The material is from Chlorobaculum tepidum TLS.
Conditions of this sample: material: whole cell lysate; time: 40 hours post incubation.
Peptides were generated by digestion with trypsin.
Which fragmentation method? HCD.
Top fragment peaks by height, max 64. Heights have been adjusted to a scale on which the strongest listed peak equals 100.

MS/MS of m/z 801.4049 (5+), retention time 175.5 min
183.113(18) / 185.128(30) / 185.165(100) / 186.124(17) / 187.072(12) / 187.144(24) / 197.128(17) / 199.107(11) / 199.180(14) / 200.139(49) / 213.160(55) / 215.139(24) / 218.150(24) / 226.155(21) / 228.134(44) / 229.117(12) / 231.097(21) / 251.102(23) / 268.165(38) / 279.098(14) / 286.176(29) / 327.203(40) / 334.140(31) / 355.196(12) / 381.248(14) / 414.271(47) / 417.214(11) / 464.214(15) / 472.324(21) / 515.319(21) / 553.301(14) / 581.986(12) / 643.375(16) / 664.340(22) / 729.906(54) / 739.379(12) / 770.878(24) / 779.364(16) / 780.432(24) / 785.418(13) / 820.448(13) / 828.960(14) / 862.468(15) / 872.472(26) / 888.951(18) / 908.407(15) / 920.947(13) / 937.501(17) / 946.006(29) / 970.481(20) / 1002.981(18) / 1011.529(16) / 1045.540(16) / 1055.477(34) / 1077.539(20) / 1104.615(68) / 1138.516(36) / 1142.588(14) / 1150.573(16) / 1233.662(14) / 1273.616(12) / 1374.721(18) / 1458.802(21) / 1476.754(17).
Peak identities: 218.150 is y2 +AK, 414.271 is y4 +PV, 515.319 is y5 +T, 643.375 is y6 +Q, 780.432 is y7 +H, 1104.615 is y10 +PNL, 1233.662 is y11 +E, 1458.802 is y13 +PK, 729.906 is y13²⁺, 828.960 is y15²⁺ +PT, 872.472 is y16²⁺ +S, 581.986 is y16³⁺, 946.006 is y17²⁺ +F, 1011.529 is y18²⁺ +M, 1150.573 is y20²⁺ +DY, 213.160 is b2 +VI, 327.203 is b3 +N, 1142.588 is b10, 200.139 is y2-H2O, 820.448 is y15-NH3²⁺, 937.501 is y17-NH3²⁺, 185.165 is a2, 186.124 is int(GK), 187.072 is int(AD), 187.144 is int(LT-CO), 197.128 is int(PV), 199.107 is int(PT), 215.139 is int(LT), 226.155 is int(PK), 228.134 is int(IN), 231.097 is int(TE), 251.102 is int(DY-CO), 268.165 is int(PVA), 279.098 is int(DY), 334.140 is int(FAD), 355.196 is int(PKE), 553.301 is int(PTPKE)
Proposed sequence: VINLEDGKWSLTEFADYMFSPTPKEPNLHQTPVAK (90%)
Mods: none | Molecular formula: C183H276N44O55S | Calculated mass: 4001.9873 Da | Error: +0.2 ppm | Bonds covered: 16 of 34 | Taxon: Chlorobaculum tepidum | Precursor neutral mass: 4001.988 Da